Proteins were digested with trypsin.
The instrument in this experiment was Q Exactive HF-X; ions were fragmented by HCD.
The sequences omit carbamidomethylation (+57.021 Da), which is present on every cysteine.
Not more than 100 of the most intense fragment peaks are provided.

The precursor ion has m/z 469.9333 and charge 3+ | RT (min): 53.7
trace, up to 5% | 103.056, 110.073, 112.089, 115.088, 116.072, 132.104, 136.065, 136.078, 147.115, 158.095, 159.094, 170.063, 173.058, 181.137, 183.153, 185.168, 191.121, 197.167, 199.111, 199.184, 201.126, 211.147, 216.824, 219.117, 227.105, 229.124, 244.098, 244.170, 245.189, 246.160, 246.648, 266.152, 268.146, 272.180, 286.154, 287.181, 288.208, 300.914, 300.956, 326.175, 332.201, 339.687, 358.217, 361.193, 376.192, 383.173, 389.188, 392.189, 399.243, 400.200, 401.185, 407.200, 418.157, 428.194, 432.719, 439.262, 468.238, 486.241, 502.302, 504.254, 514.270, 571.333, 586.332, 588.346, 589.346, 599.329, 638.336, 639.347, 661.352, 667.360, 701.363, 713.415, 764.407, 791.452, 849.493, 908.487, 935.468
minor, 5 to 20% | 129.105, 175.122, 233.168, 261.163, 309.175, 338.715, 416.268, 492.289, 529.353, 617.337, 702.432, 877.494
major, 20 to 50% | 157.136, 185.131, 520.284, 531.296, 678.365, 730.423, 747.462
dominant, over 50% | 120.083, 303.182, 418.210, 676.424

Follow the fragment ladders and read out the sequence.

The neutral mass calculated from the precursor m/z 469.9333 and charge 3+ is 1406.778 Da.

The y-ion series, read from the C-terminus, with a start of 19.018 (water plus a proton):
y1 175.122: +156.104 = R
y2 246.160: +71.038 = A
y3 303.182: +57.022 = G
y4 418.210: +115.028 = D
y5 531.296: +113.086 = L/I
y6 678.365: +147.069 = F
y7 791.452: +113.087 = L/I
From the last y ion up to MH+: 616.33 = a stretch of undetermined residues

Start at 1.007 (a proton) and follow the b series from the N-terminus:
b 407.200: +406.193 = a stretch of undetermined residues
b 520.284: +113.084 = L/I
b 617.337: +97.053 = P
b 730.423: +113.086 = L/I
b 877.494: +147.071 = F

Partial sequence: [406.193 Da]LPLFLDGAR. L stands for leucine or isoleucine, which have the same mass.

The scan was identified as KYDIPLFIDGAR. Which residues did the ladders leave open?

406.193 = KYD (calculated 406.185)
The peptide's calculated mass is 1406.756 Da.

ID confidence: 99%
Ion assignments: 175.12 is y(1) | 246.16 is y(2) | 303.18 is y(3) | 418.21 is y(4) | 531.30 is y(5) | 266.15 is y(5)++ | 678.37 is y(6) | 339.69 is y(6)++ | 791.45 is y(7) | 407.20 is b(3) | 520.28 is b(4) | 617.34 is b(5) | 309.18 is b(5)++ | 730.42 is b(6) | 877.49 is b(7) | 158.10 is y(1)-NH3 | 286.15 is y(3)-NH3 | 400.20 is y(4)-H2O | 401.19 is y(4)-NH3 | 514.27 is y(5)-NH3 | 492.29 is y(9)-H2O++ | 389.19 is b(3)-H2O | 599.33 is b(5)-H2O | 589.35 is a(5) | 702.43 is a(6) | 173.06 is internal DG | 183.15 is internal IP-CO | 201.13 is internal DI-CO | 211.15 is internal IP | 229.12 is internal DI | 233.17 is internal LF-CO | 244.10 is internal DGA | 261.16 is internal LF | 326.18 is internal DIP | 358.22 is internal PLF | 376.19 is internal FID | 392.19 is internal YDI | 439.26 is internal DIPL | 586.33 is internal PLFID | 112.09 is immonium R-NH3 | 120.08 is immonium F | 136.08 is immonium Y